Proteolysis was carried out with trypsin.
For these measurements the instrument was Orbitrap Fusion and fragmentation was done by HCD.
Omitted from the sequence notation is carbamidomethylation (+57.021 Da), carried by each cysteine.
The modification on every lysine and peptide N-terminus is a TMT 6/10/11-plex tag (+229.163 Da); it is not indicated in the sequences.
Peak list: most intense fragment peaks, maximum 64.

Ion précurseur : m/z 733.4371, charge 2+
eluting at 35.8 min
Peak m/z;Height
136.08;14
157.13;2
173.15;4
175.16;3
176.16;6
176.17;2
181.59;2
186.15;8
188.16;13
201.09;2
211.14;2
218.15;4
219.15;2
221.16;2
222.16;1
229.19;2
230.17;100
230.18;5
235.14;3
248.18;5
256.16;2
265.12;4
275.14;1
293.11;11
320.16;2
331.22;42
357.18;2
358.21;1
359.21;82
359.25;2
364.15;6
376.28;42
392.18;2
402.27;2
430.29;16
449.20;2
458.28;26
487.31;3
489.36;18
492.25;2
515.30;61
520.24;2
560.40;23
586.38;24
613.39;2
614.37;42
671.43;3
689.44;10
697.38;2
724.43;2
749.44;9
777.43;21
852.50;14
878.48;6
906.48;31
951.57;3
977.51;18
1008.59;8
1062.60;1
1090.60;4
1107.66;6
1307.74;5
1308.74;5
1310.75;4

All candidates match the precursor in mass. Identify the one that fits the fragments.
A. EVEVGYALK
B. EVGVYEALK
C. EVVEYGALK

B, i.e. EVGVYEALK. Matching b and y ions: 10 for A, 16 for B and 10 for C.

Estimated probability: 99%
Peak labels: 376.28: y1 +K | 489.36: y2 +L | 560.40: y3 +A | 689.44: y4 +E | 852.50: y5 +Y | 951.57: y6 +V | 1008.59: y7 +G | 1107.66: y8 +V | 359.21: b1 +E | 458.28: b2 +V | 515.30: b3 +G | 614.37: b4 +V | 777.43: b5 +Y | 906.48: b6 +E | 977.51: b7 +A | 1090.60: b8 +L | 359.25: y1-NH3 | 671.43: y4-H2O | 331.22: a1 | 430.29: a2 | 487.31: a3 | 586.38: a4 | 749.44: a5 | 878.48: a6 | 724.43: parent-H2O^2+ | 201.09: internal-EA | 256.16: internal-VGV | 265.12: internal-YE-CO | 293.11: internal-YE | 320.16: internal-GVY | 364.15: internal-YEA | 392.18: internal-VYE | 449.20: internal-GVYE | 136.08: immonium Y | 230.17: whole tag